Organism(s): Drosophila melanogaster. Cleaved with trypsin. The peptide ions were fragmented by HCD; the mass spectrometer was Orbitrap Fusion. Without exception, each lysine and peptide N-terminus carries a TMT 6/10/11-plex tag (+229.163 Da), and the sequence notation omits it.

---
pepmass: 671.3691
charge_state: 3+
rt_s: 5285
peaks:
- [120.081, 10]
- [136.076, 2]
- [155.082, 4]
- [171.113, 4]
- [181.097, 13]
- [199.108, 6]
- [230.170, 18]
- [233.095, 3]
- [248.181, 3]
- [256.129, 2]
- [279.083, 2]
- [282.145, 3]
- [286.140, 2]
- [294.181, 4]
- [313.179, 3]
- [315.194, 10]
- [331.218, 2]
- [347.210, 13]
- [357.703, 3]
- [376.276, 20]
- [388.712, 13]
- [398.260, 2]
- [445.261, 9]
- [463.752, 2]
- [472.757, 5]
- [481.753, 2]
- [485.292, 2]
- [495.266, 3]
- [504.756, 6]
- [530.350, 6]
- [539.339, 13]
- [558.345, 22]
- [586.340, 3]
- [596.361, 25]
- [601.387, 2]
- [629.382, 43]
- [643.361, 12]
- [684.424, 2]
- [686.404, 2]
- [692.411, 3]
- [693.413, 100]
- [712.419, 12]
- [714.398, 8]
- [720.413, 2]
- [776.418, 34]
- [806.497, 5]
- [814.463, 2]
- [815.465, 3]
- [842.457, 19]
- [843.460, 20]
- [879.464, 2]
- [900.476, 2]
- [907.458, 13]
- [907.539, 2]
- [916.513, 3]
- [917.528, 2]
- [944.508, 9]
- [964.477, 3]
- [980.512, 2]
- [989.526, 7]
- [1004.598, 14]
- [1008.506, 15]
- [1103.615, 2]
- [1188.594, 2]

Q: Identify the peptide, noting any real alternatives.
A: TNLAM[Oxidation]MTPTLPGYK [secure]

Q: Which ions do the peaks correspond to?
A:
y1 376.276
y2 539.339
y3 596.361
y4 693.413
y4 2+ 347.210
y5 806.497
y6 907.539
y7 1004.598
b1 331.218
b2 445.261
b3 558.345
b4 629.382
b5 776.418
b6 907.458
b7 1008.506
b5-CH4SO 712.419
b6-CH4SO 843.460
b7-CH4SO 944.508
b9-H2O 1188.594
a3 530.350
a4 601.387
a6 879.464
a7 980.512
PG internal 155.082
TP-CO internal 171.113
TP-H2O internal 181.097
TP internal 199.108
MT internal 233.095
M[Oxidation]M internal 279.083
Imm-Y 136.076
whole tag 230.170

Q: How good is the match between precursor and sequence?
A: Theory gives m/z 671.3702; the error is then -1.7 ppm.

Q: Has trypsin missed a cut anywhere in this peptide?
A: It has none.